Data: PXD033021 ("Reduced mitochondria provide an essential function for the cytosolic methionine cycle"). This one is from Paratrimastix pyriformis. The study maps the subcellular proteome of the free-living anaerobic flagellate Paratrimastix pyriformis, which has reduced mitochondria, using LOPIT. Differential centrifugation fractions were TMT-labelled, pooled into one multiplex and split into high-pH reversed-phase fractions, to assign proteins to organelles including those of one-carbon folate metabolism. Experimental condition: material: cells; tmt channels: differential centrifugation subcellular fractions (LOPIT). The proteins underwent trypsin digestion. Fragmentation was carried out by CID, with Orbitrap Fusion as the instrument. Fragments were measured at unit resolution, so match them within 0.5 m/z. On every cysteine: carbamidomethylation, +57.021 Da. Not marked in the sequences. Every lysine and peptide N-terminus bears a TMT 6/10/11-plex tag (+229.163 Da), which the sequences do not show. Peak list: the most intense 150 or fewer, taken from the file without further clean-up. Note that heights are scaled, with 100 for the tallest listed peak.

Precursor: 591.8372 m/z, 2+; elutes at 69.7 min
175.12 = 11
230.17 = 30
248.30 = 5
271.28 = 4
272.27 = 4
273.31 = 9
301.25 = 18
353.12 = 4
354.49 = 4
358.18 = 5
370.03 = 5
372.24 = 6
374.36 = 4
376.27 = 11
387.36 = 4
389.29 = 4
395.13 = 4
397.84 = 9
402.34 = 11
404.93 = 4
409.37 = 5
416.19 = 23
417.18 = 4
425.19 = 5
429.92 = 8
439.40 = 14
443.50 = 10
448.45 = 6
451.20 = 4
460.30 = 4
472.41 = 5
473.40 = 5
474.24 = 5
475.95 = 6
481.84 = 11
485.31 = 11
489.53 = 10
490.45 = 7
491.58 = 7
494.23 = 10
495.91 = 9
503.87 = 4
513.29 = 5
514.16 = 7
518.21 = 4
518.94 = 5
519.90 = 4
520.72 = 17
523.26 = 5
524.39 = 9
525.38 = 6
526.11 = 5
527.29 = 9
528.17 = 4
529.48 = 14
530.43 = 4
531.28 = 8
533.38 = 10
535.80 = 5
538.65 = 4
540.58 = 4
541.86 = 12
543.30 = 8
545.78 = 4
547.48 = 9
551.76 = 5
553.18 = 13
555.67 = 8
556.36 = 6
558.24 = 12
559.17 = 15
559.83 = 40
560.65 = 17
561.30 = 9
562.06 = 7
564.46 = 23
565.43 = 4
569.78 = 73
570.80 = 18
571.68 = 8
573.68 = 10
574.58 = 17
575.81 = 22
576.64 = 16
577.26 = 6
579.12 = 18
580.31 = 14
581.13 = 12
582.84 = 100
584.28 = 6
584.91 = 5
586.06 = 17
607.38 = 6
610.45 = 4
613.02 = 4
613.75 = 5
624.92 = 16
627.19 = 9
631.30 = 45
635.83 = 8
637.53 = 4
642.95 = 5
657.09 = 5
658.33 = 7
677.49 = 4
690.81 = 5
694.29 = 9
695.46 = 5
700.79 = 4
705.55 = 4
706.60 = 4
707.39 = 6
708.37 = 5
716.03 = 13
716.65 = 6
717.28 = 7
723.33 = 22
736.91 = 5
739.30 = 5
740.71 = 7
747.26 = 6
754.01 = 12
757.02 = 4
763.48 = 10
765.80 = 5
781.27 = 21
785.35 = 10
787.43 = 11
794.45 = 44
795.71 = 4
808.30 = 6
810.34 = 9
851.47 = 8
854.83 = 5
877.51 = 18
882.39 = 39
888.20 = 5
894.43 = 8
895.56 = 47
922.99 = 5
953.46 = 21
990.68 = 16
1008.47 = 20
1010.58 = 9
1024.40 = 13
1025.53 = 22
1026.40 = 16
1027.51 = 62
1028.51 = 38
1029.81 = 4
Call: ATSSFATLR [99%]
PTMs: only the fixed ones
Theoretical neutral mass: 1181.6607 Da
Precursor mass error: -0.7 ppm
Bond coverage: 8 of 8
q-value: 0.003
Species: Paratrimastix pyriformis
Measured neutral mass: 1181.660 Da
Order not fixed by the main ion series: none
Peak labels: 175.12 is y1 | 273.31 is a1 | 301.25 is b1 | 389.29 is y3 | 402.34 is b2 | 460.30 is y4 | 558.24 is b4-H2O | 582.84 is parent-H2O(2+) | 607.38 is y5 | 694.29 is y6 | 695.46 is y6 iso1 | 723.33 is b5 | 781.27 is y7 | 794.45 is b6 | 882.39 is y8 | 895.56 is b7 | 1008.47 is b8